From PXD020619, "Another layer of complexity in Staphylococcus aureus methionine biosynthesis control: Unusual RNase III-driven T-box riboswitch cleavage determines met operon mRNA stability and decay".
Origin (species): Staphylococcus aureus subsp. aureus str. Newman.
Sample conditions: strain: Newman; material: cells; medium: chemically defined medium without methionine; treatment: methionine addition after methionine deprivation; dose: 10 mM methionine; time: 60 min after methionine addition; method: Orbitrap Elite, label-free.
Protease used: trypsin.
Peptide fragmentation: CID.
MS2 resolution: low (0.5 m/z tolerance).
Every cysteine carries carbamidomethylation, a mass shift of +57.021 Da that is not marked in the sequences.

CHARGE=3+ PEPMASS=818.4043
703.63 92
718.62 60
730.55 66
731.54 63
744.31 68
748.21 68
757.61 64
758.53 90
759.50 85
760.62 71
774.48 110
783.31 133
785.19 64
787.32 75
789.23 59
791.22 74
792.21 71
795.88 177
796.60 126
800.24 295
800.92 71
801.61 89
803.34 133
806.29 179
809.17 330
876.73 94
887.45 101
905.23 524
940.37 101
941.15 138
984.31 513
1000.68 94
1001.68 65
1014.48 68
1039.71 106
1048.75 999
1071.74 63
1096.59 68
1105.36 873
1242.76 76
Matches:
  NEIESAGYEQ[+0.9840]LTTAEDVDKVLK [uncertain]
  N[+0.9840]EIESAGYEQLTTAEDVDKVLK [outside chance]
  NEIESAGYEQLTTAEDVDKVLK at M+1 [outside chance]
Precursor neutral mass: 2452.191 Da
Peak annotations (first sequence): {"795.88": "y14(2+)", "876.73": "b16(2+) or y15(2+)", "905.23": "y16(2+)", "941.15": "y17(2+)", "984.31": "b18(2+) or y18(2+)", "1105.36": "y20(2+) or b10-NH3"}